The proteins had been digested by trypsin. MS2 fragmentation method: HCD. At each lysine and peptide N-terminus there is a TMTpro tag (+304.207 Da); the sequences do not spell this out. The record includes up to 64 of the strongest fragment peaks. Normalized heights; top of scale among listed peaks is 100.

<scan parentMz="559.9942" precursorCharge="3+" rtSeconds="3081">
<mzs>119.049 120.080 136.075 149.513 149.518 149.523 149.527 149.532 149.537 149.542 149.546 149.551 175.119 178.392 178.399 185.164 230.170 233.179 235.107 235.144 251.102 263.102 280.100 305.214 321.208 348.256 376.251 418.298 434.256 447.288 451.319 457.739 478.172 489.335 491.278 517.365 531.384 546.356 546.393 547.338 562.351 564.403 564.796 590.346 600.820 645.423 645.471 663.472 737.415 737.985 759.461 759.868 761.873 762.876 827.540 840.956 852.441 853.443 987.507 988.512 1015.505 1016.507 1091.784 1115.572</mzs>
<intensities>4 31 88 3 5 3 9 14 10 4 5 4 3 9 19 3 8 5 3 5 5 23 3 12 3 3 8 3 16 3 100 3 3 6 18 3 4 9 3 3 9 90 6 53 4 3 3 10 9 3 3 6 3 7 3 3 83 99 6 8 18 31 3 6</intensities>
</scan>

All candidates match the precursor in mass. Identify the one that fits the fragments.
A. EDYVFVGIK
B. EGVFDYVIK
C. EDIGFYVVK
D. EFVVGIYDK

B, which is EGVFDYVIK. Totals of matched b and y ions: 3 for A, 9 for B, 2 for C and 2 for D.

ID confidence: 0.99
Matched peaks: 451.319 y1, 564.403 y2, 663.472 y3, 434.256 b1, 491.278 b2, 590.346 b3, 737.415 b4, 852.441 b5, 1015.505 b6, 546.393 y2-H2O, 562.351 a3, 987.507 a6, 235.107 internal-FD-CO, 263.102 internal-FD, 120.080 Imm-F, 136.075 Imm-Y, 305.214 tag ion